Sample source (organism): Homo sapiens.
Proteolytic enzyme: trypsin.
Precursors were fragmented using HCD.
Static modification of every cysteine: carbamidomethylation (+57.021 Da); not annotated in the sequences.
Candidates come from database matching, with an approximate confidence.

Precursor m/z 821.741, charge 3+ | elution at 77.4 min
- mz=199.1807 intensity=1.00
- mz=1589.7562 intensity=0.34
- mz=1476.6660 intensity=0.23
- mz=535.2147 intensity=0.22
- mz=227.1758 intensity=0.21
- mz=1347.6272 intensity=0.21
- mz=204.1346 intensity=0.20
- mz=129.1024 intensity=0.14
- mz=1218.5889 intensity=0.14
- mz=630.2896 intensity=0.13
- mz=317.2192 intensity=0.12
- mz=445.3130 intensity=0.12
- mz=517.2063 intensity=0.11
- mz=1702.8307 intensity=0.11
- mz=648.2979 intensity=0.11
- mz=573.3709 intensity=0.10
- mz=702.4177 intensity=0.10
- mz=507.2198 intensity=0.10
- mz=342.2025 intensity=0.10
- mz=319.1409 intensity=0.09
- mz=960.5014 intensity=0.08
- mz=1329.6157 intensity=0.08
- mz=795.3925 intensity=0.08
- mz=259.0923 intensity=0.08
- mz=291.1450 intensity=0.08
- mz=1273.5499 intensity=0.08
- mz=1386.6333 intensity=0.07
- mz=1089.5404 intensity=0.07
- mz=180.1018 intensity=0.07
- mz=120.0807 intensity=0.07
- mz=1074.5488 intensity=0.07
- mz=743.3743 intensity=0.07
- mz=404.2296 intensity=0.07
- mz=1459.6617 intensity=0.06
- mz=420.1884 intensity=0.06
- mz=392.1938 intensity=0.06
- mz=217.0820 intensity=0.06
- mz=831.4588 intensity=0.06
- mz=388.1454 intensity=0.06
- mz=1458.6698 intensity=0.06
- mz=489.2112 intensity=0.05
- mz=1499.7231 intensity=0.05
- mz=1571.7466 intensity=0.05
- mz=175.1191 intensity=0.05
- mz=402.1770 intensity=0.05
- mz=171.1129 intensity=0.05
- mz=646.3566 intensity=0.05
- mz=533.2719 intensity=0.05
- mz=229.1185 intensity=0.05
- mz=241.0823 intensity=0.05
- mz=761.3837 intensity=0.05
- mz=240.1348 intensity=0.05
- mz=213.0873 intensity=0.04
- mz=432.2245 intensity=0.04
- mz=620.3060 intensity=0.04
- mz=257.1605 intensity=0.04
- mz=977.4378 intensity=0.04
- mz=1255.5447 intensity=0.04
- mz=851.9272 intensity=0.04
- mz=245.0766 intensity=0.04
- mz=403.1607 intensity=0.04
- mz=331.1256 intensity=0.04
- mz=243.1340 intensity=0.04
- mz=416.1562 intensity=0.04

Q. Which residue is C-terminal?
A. Residue: lysine (K).

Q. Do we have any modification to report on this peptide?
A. No reportable modification.

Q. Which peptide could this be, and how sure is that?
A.
  IIDTGGGFILEEEEEEEQKIGK - 0.99

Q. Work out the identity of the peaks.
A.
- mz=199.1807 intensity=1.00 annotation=a2
- mz=1589.7562 intensity=0.34 annotation=y13
- mz=1476.6660 intensity=0.23 annotation=y12
- mz=535.2147 intensity=0.22 annotation=?
- mz=227.1758 intensity=0.21 annotation=b2
- mz=1347.6272 intensity=0.21 annotation=y11
- mz=204.1346 intensity=0.20 annotation=y2
- mz=129.1024 intensity=0.14 annotation=y1-H2O
- mz=1218.5889 intensity=0.14 annotation=y10
- mz=630.2896 intensity=0.13 annotation=?
- mz=317.2192 intensity=0.12 annotation=y3
- mz=445.3130 intensity=0.12 annotation=y4
- mz=517.2063 intensity=0.11 annotation=?
- mz=1702.8307 intensity=0.11 annotation=y14
- mz=648.2979 intensity=0.11 annotation=?
- mz=573.3709 intensity=0.10 annotation=y5
- mz=702.4177 intensity=0.10 annotation=y6
- mz=507.2198 intensity=0.10 annotation=?
- mz=342.2025 intensity=0.10 annotation=b3
- mz=319.1409 intensity=0.09 annotation=internal GGGF
- mz=960.5014 intensity=0.08 annotation=y8
- mz=1329.6157 intensity=0.08 annotation=y11-H2O
- mz=795.3925 intensity=0.08 annotation=?
- mz=259.0923 intensity=0.08 annotation=internal EE
- mz=291.1450 intensity=0.08 annotation=?
- mz=1273.5499 intensity=0.08 annotation=?
- mz=1386.6333 intensity=0.07 annotation=?
- mz=1089.5404 intensity=0.07 annotation=y9
- mz=180.1018 intensity=0.07 annotation=?
- mz=120.0807 intensity=0.07 annotation=immonium F
- mz=1074.5488 intensity=0.07 annotation=?
- mz=743.3743 intensity=0.07 annotation=b8-H2O
- mz=404.2296 intensity=0.07 annotation=?
- mz=1459.6617 intensity=0.06 annotation=y12-NH3
- mz=420.1884 intensity=0.06 annotation=?
- mz=392.1938 intensity=0.06 annotation=?
- mz=217.0820 intensity=0.06 annotation=internal DT
- mz=831.4588 intensity=0.06 annotation=y7
- mz=388.1454 intensity=0.06 annotation=?
- mz=1458.6698 intensity=0.06 annotation=y12-H2O
- mz=489.2112 intensity=0.05 annotation=?
- mz=1499.7231 intensity=0.05 annotation=?
- mz=1571.7466 intensity=0.05 annotation=y13-H2O
- mz=175.1191 intensity=0.05 annotation=?
- mz=402.1770 intensity=0.05 annotation=?
- mz=171.1129 intensity=0.05 annotation=internal IG
- mz=646.3566 intensity=0.05 annotation=?
- mz=533.2719 intensity=0.05 annotation=?
- mz=229.1185 intensity=0.05 annotation=internal ID
- mz=241.0823 intensity=0.05 annotation=internal EE-H2O
- mz=761.3837 intensity=0.05 annotation=b8
- mz=240.1348 intensity=0.05 annotation=?
- mz=213.0873 intensity=0.04 annotation=?
- mz=432.2245 intensity=0.04 annotation=?
- mz=620.3060 intensity=0.04 annotation=?
- mz=257.1605 intensity=0.04 annotation=internal QK
- mz=977.4378 intensity=0.04 annotation=?
- mz=1255.5447 intensity=0.04 annotation=?
- mz=851.9272 intensity=0.04 annotation=y14^2
- mz=245.0766 intensity=0.04 annotation=?
- mz=403.1607 intensity=0.04 annotation=?
- mz=331.1256 intensity=0.04 annotation=internal DTGG
- mz=243.1340 intensity=0.04 annotation=internal LE
- mz=416.1562 intensity=0.04 annotation=?

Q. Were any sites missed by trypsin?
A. Missed cleavages: 1; C-terminal to K19.